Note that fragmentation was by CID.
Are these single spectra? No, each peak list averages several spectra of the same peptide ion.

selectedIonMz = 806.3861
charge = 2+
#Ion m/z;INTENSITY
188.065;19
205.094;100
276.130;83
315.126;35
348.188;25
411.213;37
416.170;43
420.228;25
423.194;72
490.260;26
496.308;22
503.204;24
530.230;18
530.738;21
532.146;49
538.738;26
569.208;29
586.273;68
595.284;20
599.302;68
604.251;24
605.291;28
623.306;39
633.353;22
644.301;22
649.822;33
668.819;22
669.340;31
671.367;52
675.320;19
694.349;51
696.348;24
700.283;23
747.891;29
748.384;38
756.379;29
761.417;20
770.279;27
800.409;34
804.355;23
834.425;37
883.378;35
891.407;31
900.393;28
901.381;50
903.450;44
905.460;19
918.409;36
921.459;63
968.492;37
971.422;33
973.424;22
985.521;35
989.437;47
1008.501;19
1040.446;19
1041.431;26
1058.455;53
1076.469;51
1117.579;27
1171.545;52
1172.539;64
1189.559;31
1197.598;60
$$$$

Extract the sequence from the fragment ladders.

With m/z 806.3861 and charge 2+, the precursor has a neutral mass of 1610.758 Da.

y series read C-terminus first; origin at water plus a proton (19.018):
y1 205.094: +186.076 = W
y2 276.130: +71.036 = A
y3 423.194: +147.064 = F
y5 623.306: +200.112 = a gap that fits L/I + S, or T + V (order open)
y6 694.349: +71.043 = A
y(n) 1008.501: +314.152 = a gap that fits Q + W (order open)
Step from the last y ion to MH+: 603.26 = a gap of unknown composition

b fragments, read from the N-terminus, starting with one proton (1.007):
b(n) 315.126: +314.119 = a gap that fits Q + W (order open)
b(n) 416.170: +101.044 = T
b(n) 503.204: +87.034 = S
b(n) 604.251: +101.047 = T
b(n) 918.409: +314.158 = a gap that fits K + W (order open)
b(n) 989.437: +71.028 = A
b(n) 1076.469: +87.032 = S
b(n) 1189.559: +113.090 = L/I
Gap between the last b ion and the whole peptide (MH+, less water): 404.20 = a gap of unknown composition

The steps fix [gap 314.119]TST[gap 314.158]ASLFAW, where a mass stands for residues that they leave open. Any L could be I.

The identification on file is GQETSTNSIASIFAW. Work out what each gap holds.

GQE weighs 314.123, for the gap of 314.119.
NSI weighs 314.159, for the gap of 314.158.
Its calculated mass is 1610.758 Da, and the precursor gives 1610.758.

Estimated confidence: confident
Assignments: 205.09 is y1, 276.13 is y2, 315.13 is b3, 348.19 is internal SIF, 416.17 is b4, 423.19 is y3, 503.20 is b5, 604.25 is b6, 605.29 is y5-H2O, 623.31 is y5, 694.35 is y6, 700.28 is b7-H2O, 900.39 is b9-H2O, 901.38 is b9-NH3, 918.41 is b9, 971.42 is b10-H2O, 989.44 is b10, 1008.50 is y9, 1058.46 is b11-H2O, 1076.47 is b11, 1171.55 is b12-H2O, 1172.54 is b12-NH3, 1189.56 is b12